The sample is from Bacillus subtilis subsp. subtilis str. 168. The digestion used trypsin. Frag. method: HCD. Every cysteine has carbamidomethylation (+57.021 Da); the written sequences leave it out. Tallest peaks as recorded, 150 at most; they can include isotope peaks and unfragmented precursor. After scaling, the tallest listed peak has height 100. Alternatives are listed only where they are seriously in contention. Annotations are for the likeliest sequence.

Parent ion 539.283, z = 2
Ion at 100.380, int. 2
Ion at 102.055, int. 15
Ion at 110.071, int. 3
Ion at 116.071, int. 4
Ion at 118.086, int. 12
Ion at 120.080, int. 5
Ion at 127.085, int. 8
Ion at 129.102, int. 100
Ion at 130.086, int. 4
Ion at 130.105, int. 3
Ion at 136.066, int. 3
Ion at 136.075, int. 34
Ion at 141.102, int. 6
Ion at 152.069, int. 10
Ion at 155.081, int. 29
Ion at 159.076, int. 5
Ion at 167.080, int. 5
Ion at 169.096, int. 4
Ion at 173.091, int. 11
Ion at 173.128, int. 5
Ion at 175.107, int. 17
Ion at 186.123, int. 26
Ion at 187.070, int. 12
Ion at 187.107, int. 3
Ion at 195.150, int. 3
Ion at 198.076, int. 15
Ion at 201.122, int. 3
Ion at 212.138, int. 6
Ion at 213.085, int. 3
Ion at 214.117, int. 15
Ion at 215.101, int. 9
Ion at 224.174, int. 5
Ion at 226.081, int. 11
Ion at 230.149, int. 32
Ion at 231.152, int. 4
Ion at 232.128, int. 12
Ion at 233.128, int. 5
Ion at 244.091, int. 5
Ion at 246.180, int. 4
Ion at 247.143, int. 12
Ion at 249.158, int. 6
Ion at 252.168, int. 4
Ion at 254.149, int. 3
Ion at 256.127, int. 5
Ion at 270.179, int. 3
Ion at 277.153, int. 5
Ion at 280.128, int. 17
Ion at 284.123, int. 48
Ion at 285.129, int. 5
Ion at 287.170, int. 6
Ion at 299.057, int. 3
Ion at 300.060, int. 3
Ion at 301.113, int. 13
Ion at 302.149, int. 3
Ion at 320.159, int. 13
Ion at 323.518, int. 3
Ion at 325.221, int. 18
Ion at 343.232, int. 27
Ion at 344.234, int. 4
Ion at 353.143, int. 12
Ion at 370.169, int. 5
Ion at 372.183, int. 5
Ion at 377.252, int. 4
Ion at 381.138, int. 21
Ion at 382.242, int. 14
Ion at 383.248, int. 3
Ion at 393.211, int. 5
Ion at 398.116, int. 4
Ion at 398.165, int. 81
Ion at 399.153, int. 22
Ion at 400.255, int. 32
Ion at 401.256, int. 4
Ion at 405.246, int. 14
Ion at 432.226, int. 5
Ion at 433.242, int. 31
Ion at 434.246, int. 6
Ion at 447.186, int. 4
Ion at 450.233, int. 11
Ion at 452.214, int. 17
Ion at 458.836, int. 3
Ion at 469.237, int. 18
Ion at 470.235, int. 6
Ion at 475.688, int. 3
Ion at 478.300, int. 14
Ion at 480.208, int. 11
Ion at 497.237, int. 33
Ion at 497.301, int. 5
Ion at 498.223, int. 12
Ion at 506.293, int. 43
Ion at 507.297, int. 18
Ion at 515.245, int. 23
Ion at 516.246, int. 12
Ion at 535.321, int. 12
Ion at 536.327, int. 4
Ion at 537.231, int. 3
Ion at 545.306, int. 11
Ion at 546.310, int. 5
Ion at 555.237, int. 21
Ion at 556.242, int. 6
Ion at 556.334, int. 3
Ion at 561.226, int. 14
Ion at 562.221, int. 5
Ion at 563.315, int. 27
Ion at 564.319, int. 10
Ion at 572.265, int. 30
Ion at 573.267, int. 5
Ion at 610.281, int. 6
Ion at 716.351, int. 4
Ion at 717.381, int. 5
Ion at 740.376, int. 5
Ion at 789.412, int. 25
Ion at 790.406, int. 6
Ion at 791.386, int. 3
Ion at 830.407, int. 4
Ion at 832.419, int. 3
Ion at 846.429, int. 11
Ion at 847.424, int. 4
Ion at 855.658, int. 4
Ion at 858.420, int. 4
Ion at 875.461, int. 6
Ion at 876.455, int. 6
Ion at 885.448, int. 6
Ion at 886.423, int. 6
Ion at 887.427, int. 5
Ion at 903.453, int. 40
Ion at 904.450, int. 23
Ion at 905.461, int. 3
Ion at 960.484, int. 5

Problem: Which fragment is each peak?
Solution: 136.08: Imm-Y, 497.24: y_5-H2O, 400.26: b_4, 563.32: b_5, 515.25: y_5, 214.12: y_2-H2O, 102.06: Imm-E, 382.24: b_4-H2O, 535.32: a_5, 118.09: y_1, 498.22: y_5-NH3, 232.13: y_2, 516.25: y_5 iso1, 545.31: b_5-H2O, 846.43: b_8, 564.32: b_5 iso1, 215.10: y_2-NH3, 287.17: b_3, 159.08: b_2, 717.38: b_7, 546.31: b_5-H2O iso1, 960.48: b_9, 401.26: b_4 iso1, 536.33: a_5 iso1, 383.25: b_4-H2O iso1, 791.39: y_7

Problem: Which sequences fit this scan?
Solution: GTKIYPGENV (0.99)

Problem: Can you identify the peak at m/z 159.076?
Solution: Assignment for m/z 159.076: b_2, i.e. the first 2 residues (GT), charge 1+.